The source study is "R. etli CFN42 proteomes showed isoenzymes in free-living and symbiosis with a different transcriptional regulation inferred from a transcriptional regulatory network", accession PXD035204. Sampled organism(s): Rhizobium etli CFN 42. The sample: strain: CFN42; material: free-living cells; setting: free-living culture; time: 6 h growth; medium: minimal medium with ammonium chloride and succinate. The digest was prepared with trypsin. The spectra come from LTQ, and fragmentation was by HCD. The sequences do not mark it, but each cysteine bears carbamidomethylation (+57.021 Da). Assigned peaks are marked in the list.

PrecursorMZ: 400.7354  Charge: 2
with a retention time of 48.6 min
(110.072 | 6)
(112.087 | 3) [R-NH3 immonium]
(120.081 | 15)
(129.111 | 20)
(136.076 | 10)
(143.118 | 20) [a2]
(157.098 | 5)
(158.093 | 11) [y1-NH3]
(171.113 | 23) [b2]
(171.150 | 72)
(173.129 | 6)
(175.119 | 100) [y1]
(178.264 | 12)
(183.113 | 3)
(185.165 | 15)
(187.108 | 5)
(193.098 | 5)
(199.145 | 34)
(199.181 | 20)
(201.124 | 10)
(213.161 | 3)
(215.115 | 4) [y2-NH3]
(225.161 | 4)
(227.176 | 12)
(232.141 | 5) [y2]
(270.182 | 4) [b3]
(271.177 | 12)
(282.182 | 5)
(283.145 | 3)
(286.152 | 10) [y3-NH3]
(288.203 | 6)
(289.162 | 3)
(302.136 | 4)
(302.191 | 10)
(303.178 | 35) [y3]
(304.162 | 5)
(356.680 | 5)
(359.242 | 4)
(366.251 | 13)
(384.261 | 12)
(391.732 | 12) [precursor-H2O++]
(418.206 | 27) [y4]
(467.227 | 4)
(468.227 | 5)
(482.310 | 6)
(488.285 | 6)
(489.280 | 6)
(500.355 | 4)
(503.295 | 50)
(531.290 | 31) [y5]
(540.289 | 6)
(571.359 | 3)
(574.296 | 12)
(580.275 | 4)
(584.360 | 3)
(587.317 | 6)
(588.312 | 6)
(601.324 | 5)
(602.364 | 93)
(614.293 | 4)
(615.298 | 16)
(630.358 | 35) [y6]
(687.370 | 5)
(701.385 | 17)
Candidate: VAVIDAGR
Probability: 99%
Could also be: none close
Modifications: none | Molecular formula: C34H61N11O11 | Calculated monoisotopic mass: 799.4552 Da | Backbone bonds with an ion: 6 of 7 | Source protein: Methionine import ATP-binding protein MetN (metN, Q2K284) | Residues: 227-234 | Protein's organism: Rhizobium etli | Stretches of unproven order: V1-A2